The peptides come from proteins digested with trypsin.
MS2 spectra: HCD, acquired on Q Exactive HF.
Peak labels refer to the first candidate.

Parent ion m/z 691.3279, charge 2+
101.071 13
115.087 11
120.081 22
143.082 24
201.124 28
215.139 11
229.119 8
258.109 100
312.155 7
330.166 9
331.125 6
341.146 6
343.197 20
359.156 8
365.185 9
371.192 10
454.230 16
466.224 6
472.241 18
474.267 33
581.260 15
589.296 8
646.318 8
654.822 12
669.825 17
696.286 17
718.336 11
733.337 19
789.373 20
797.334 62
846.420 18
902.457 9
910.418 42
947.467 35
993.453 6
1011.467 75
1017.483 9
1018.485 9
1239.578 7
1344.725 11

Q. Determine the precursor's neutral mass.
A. That works out to 1380.641 Da: (m/z − 1.00728) × 2.

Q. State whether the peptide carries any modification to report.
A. Yes. Mods: oxidation on M11.

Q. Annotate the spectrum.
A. y3 +M[+15.9949]AK 365.185, y5 +SE 581.260, y6 +D 696.286, y7 +T 797.334, y8 +L 910.418, y9 +T 1011.467, y11 +DI 1239.578, b2 +AA 143.082, b3 +D 258.109, b4 +I 371.192, b5 +T 472.241, b10 1017.483, y2-17 201.124, y7-64 733.337, y8-64 846.420, y9-64 947.467, y9-18 993.453, b5-18 454.230, a2 115.087, a4 343.197, int. IT 215.139, int. DI 229.119, int. DIT-18 312.155, int. DIT 330.166, b10 M+1 1018.485

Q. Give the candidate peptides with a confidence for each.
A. AADITLTDSEM[+15.9949]AK
Match confidence: 0.99